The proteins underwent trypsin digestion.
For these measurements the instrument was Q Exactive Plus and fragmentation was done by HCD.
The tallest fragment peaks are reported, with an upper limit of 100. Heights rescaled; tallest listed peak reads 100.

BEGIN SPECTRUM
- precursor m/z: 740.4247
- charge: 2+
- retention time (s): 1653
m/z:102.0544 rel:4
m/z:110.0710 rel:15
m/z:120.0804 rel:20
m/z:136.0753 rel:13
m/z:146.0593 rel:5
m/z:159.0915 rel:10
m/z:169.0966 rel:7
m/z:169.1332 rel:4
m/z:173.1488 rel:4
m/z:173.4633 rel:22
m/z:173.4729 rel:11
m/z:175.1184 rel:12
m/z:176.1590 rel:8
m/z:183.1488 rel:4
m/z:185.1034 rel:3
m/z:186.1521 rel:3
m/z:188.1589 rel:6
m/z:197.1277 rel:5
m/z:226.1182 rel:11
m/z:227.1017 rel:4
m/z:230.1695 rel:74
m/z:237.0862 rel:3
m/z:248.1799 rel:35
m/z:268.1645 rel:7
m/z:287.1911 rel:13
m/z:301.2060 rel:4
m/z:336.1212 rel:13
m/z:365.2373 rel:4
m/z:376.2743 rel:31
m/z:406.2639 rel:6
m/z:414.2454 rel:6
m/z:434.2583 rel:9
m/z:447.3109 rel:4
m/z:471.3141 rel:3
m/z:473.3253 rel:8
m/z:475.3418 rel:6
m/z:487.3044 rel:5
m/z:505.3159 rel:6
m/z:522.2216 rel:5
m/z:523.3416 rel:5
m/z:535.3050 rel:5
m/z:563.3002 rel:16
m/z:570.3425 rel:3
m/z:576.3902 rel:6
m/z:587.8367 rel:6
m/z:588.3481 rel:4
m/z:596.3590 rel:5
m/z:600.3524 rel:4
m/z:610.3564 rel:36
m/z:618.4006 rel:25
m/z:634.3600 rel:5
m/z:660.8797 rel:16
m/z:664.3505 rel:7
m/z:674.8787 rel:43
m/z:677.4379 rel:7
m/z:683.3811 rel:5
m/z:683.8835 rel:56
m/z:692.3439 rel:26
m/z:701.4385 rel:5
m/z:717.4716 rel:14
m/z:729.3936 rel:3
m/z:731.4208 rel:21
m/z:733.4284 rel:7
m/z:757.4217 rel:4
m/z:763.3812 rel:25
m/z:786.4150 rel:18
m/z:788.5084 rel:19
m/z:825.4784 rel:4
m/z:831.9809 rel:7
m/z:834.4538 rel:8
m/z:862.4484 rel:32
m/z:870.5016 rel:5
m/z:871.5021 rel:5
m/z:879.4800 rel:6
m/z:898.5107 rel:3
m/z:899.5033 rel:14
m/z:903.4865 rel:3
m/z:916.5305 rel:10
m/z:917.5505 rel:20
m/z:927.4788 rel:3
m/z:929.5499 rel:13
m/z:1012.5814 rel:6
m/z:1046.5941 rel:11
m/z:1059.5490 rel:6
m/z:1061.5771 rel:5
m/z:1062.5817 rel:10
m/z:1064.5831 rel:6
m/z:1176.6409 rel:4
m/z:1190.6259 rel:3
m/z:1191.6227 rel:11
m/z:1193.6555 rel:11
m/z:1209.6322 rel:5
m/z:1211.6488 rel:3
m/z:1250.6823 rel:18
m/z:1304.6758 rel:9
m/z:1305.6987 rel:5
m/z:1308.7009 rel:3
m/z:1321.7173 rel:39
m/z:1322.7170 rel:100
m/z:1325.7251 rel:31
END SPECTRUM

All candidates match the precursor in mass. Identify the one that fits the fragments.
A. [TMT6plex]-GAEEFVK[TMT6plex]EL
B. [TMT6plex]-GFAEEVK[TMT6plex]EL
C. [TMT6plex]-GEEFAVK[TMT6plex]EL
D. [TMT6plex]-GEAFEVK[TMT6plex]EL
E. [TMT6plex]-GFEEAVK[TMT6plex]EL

E, [TMT6plex]-GFEEAVK[TMT6plex]EL.

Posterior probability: 99%
Fragment assignments: 102.0544 (imm(E)) | 120.0804 (imm(F)) | 230.1695 (whole tag) | 287.1911 (b1) | 406.2639 (a2) | 434.2583 (b2) | 535.3050 (a3) | 563.3002 (b3) | 610.3564 (b7 2+) | 618.4006 (y3) | 664.3505 (a4) | 674.8787 (b8 2+) | 692.3439 (b4) | 717.4716 (y4) | 731.4208 (prec-H2O 2+) | 763.3812 (b5) | 788.5084 (y5) | 834.4538 (a6) | 862.4484 (b6) | 917.5505 (y6) | 1046.5941 (y7) | 1176.6409 (y8-NH3) | 1193.6555 (y8)